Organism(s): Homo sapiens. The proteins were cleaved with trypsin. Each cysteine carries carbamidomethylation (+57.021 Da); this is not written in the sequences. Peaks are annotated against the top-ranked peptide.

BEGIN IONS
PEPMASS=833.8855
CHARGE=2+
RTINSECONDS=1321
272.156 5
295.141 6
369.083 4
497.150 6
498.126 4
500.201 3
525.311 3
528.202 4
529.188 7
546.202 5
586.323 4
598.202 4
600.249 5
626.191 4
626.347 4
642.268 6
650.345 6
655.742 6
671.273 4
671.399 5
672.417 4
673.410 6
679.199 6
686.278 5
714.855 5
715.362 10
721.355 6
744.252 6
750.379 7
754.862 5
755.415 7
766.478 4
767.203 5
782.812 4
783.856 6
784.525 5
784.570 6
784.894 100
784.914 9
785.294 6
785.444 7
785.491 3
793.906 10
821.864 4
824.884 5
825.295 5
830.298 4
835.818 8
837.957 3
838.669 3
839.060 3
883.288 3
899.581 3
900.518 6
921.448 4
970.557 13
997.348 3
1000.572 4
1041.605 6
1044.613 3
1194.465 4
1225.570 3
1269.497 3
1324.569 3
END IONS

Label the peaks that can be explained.
671.399 → y6
970.557 → y9
1041.605 → y10
650.345 → y12^2
714.855 → y13^2
750.379 → y14^2
883.288 → b8
1194.465 → b11
766.478 → y7-H2O
528.202 → b5-H3PO4
679.199 → b6-H2O
785.294 → b8-H3PO4
784.894 → p-H3PO4^2
824.884 → p-H2O^2

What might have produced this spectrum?
1. S[Phospho]AEEEAADLPTKPTK (near certain, 99%)

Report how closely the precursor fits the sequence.
The error is +3.9 ppm relative to the theoretical m/z of 833.8822.